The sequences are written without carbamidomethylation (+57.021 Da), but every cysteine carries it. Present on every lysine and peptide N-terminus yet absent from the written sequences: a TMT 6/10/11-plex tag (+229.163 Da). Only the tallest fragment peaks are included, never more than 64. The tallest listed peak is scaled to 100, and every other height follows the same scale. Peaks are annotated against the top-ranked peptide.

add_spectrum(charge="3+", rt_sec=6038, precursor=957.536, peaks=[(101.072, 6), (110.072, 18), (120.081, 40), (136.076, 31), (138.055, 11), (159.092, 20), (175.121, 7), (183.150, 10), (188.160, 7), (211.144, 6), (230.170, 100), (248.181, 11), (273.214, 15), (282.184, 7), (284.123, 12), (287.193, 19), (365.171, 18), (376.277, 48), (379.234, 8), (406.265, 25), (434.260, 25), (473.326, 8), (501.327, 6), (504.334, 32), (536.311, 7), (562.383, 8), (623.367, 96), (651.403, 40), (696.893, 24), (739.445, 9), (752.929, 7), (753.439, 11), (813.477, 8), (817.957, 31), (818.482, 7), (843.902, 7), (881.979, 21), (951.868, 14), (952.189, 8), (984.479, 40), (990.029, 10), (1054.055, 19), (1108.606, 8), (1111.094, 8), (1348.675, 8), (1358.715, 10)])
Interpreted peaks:
376.277 y1 +K
504.334 y3 +GA
651.403 y4 +F
1108.606 y8
287.193 b1 +G
434.260 b2 +F
501.327 b5++ +PIK
623.367 b7++ +ED
696.893 b8++ +F
753.439 b9++ +L
817.957 b10++ +E
881.979 b11++ +Q
990.029 b13++ +SE
1054.055 b14++ +Q
1348.675 y10-NH3
406.265 a2
951.868 p-NH3+++
183.150 int PI-CO
211.144 int PI
101.072 Imm-Q
120.081 Imm-F
230.170 whole tag
Candidates:
1. GFPIKEDFLEQSEQLFGAK	confident
Mods: only the fixed ones
Molecular formula: C125[13C]12H211N26[15N]3O37
Calculated monoisotopic mass: 2869.5834 Da
Backbone bonds with an ion: 13 of 18
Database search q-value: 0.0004
Protein: Serpin domain-containing protein (SERPINF2, A0ABI8AJH7)
Residues: 179-197
Observed mass: 2869.586 Da

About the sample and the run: The analysed material came from Felis catus. The digest was prepared with trypsin. Acquired on Q Exactive.